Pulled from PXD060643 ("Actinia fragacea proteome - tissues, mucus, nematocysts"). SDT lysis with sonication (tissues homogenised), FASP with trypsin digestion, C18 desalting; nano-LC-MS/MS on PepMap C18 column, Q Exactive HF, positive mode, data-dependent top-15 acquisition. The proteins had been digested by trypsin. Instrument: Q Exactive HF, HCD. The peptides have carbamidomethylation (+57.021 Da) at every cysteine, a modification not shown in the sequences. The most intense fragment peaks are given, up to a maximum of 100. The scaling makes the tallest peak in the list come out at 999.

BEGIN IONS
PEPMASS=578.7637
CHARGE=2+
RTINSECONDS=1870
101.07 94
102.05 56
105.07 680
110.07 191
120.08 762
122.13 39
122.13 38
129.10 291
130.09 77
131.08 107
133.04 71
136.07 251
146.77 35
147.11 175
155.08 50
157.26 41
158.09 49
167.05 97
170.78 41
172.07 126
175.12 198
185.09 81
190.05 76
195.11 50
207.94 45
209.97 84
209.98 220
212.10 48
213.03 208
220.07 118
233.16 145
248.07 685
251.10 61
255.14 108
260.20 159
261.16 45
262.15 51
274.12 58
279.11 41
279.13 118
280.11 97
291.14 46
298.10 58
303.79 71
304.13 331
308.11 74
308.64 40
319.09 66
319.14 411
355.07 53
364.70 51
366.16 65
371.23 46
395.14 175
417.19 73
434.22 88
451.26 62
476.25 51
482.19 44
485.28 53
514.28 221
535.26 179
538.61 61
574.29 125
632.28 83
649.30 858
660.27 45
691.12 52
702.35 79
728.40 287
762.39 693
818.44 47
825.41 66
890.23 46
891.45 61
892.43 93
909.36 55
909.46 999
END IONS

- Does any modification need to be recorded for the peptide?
  None to report.

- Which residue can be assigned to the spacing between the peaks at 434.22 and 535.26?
  Difference 101.04, in line with threonine (T) (residue mass 101.05).

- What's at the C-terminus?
  Arginine, R.

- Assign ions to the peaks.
  imm. F (120.08) | imm. C(cam) (133.04) | y1-NH3 (158.09) | y1 (175.12) | a2 (220.07) | FI-CO internal (233.16) | b2 (248.07) | FI internal (261.16) | CF-CO internal (280.11) | CF internal (308.11) | b3 (395.14) | y3-NH3 (417.19) | y3 (434.22) | FINT internal (476.25) | y4 (535.26) | y5-NH3 (632.28) | y5 (649.30) | y6 (762.39) | y7-H2O (891.45) | y7-NH3 (892.43) | y7 (909.46)

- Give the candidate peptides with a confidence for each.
  SCFINTCVR
How sure: 99%

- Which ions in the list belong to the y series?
  y1, y3, y4, y5, y6 and y7.

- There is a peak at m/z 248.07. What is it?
  m/z 248.07 is labelled b2, which refers to the first 2 residues (SC), charge 1+.